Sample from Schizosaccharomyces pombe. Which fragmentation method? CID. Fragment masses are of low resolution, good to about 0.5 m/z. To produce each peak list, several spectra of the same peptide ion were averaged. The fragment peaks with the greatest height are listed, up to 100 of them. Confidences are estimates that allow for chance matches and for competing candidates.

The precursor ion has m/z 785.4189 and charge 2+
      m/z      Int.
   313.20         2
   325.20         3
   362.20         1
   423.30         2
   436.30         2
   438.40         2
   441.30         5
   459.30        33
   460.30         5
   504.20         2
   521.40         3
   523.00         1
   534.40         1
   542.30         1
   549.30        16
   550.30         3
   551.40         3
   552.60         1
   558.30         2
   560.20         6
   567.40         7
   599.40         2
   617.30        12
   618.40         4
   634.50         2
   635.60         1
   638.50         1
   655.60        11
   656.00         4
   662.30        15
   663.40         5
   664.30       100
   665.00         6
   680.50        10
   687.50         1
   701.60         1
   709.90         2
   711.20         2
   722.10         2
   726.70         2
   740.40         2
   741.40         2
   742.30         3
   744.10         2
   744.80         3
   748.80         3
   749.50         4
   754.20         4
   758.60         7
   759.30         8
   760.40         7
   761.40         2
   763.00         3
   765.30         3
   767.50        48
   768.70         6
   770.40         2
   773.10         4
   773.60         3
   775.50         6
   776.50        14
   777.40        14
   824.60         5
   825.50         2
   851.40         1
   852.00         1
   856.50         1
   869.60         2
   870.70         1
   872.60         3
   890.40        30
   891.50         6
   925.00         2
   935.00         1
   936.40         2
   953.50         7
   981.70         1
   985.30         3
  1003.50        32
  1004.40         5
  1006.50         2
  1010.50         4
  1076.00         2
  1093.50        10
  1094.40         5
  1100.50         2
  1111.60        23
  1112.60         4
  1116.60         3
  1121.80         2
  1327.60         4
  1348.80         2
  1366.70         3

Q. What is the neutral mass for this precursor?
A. First m/z − 1.00728, then × 2: 1568.823 Da.

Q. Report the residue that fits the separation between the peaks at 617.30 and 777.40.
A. The spacing of 160.10 matches cysteine (C) with carbamidomethylation, whose residue mass is 160.03.

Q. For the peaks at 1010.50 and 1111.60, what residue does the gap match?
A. The step is 101.10; threonine (T) has residue mass 101.05 and matches it.

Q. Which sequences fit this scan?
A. ELPNIIIC(cam)GTPGTGK
Estimated confidence: very strong

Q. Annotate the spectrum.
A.
ion	m/z
y5-H2O	441.30
y5	459.30
y5 isotope	460.30
b5-H2O	549.30
y6	560.20
b5	567.40
y7-H2O	599.40
y7	617.30
y7 isotope	618.40
y13-H2O++	655.60
b6-H2O	662.30
y13++	664.30
b6	680.50
y8-H2O	759.30
b7-H2O	775.50
y8	777.40
y9	890.40
y9 isotope	891.50
b8	953.50
y10	1003.50
y10 isotope	1004.40
b9	1010.50
b10-H2O	1093.50
b10-H2O isotope	1094.40
b10	1111.60
b10 isotope	1112.60
y11	1116.60
b13	1366.70